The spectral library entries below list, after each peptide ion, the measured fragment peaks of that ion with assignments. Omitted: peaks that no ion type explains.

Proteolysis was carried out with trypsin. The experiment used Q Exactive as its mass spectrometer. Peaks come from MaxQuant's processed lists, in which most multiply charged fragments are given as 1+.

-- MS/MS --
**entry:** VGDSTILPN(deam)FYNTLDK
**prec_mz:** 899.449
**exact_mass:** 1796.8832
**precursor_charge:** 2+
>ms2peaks
(120.081,16.7%) "imm(F)"
(129.102,12.9%) "a2"
(136.075,16.2%) "imm(Y)"
(147.112,11.3%) "y1"
(157.097,7.9%) "b2"
(173.055,4.9%) "int. GD"
(187.144,5.9%) "int. TI-CO"
(197.129,4.9%) "int. TI-H2O"
(215.139,9.9%) "int. TI"
(227.175,6.7%) "int. IL"
(262.140,8.0%) "y2"
(272.123,19.5%) "b3"
(278.114,5.1%) "int. YN"
(284.160,28.9%) "int. STI-H2O"
(302.171,9.2%) "int. STI"
(341.144,6.9%) "b4-H2O"
(359.154,12.0%) "b4"
(379.161,6.8%) "int. YNT"
(415.255,8.3%) "int. STIL"
(442.193,12.2%) "b5-H2O"
(460.202,8.9%) "b5"
(476.270,8.1%) "y4"
(545.290,6.5%) "a6"
(555.274,21.4%) "b6-H2O"
(556.765,5.0%) "y9++"
(573.288,13.4%) "b6"
(590.309,9.2%) "y5"
(668.351,6.3%) "b7-H2O"
(753.372,7.4%) "y6"
(1015.475,28.3%) "y8"
(1094.495,12.7%) "y9-H2O"
(1112.520,100.0%) "y9"
(1225.590,15.7%) "y10"
Match probability: 95%

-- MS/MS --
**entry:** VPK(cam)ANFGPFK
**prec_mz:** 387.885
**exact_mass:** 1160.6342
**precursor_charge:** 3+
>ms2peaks
(120.080,100.0%) "imm(F)"
(129.102,84.6%) "y1-H2O"
(130.086,54.6%) "y1-NH3"
(147.112,63.9%) "y1"
(183.113,5.7%) "b3-NH3++"
(196.120,5.5%) "y3++"
(276.171,6.1%) "y2-H2O"
(294.180,30.3%) "y2"
(354.212,7.1%) "int. PK(cam)A"
(391.232,41.1%) "y3"
(448.253,15.8%) "y4"
(468.254,13.3%) "int. PK(cam)AN"
(483.259,6.0%) "y8++"
(595.318,5.5%) "y5"
(672.340,16.4%) "int. PK(cam)ANFG"
(780.400,26.4%) "y7"
(965.515,6.9%) "y8"
(966.526,7.8%) "y8 isotope"
(1062.569,50.9%) "y9"
Match probability: 90%

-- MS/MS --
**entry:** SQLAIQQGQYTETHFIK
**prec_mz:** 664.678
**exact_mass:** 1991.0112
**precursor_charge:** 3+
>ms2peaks
(101.071,16.7%) "imm(Q)"
(102.055,4.6%) "imm(E)"
(110.071,18.2%) "imm(H)"
(120.080,12.1%) "imm(F)"
(129.102,14.8%) "y1-H2O"
(130.086,9.6%) "y1-NH3"
(136.075,25.5%) "imm(Y)"
(147.112,18.8%) "y1"
(157.133,14.7%) "int. LA-CO"
(185.128,16.0%) "int. LA"
(186.086,8.4%) "int. QG"
(188.102,3.9%) "a2"
(198.086,5.3%) "b2-H2O"
(199.070,13.0%) "b2-NH3"
(216.097,100.0%) "b2"
(239.112,8.8%) "int. TH"
(242.148,15.5%) "int. QL"
(257.122,8.0%) "int. QQ"
(260.195,7.5%) "y2"
(285.132,6.1%) "int. HF"
(312.152,4.3%) "b3-NH3"
(313.186,5.6%) "int. QLA"
(314.144,5.7%) "int. QQG"
(329.180,23.0%) "b3"
(383.191,4.0%) "b4-NH3"
(400.218,9.2%) "b4"
(407.262,7.3%) "y3"
(544.322,4.0%) "y4"
(645.365,7.3%) "y5"
(740.352,4.9%) "y12++"
(774.404,3.9%) "y6"
(875.454,15.9%) "y7"
(1038.522,12.6%) "y8"
(1223.594,14.7%) "y10"
(1333.634,9.8%) "y11-H2O"
(1334.608,5.3%) "y11-NH3"
(1462.691,23.2%) "y12-NH3"
Match probability: 99%